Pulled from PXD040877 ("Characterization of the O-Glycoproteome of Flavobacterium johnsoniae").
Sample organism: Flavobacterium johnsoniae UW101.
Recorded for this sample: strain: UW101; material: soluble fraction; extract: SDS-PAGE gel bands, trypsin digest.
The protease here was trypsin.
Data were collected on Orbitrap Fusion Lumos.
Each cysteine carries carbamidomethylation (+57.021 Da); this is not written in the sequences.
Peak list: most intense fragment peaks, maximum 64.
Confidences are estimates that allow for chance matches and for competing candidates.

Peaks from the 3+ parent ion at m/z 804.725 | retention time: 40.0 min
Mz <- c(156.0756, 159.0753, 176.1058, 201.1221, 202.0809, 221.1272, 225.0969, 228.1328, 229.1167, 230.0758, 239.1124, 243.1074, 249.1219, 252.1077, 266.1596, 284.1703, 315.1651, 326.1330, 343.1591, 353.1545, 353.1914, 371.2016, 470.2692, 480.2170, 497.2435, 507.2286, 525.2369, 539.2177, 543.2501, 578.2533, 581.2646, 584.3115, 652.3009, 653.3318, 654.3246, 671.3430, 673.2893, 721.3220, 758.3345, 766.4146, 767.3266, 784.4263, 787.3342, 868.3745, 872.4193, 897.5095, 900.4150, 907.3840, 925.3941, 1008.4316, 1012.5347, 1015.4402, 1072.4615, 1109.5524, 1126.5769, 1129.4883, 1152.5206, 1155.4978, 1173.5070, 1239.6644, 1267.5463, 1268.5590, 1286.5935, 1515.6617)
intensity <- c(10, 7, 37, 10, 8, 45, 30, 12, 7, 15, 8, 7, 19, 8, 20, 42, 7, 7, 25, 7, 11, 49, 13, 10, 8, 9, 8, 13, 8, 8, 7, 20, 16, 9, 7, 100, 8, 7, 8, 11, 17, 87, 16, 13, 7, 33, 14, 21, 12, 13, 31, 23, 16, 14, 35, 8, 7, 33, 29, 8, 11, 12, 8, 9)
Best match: FTN(+0.98)ATHNLDGTLNDLLSNVSHK - more likely than not, 80%; FTNATHN(+0.98)LDGTLNDLLSNVSHK - less likely, 10%
Too few site-determining ions to place the modification firmly.
Species: Flavobacterium johnsoniae; Observed mass: 2411.153 Da
Labelled peaks (top candidate):
mz,ion
159.0753,internal-GT
201.1221,internal-LS
202.0809,internal-SN
221.1272,a2
225.0969,internal-SH
228.1328,internal-NL
229.1167,internal-LD
230.0758,internal-ND
239.1124,internal-TH
249.1219,b2
252.1077,internal-HN
266.1596,y2-H2O
284.1703,y2
315.1651,internal-LSN
343.1591,internal-NLD
353.1545,internal-THN
353.1914,y3-H2O
371.2016,y3
470.2692,y4
480.2170,internal-HNLD
578.2533,b11-H2O++
584.3115,y5
653.3318,y6-H2O
671.3430,y6
673.2893,b6
758.3345,b14++
766.4146,y7-H2O
784.4263,y7
787.3342,b7
872.4193,a8
897.5095,y8
900.4150,b8
1012.5347,y9
1015.4402,b9
1072.4615,b10
1109.5524,y10-NH3
1126.5769,y10
1155.4978,b11-H2O
1173.5070,b11
1239.6644,y11
1286.5935,b12
1515.6617,b14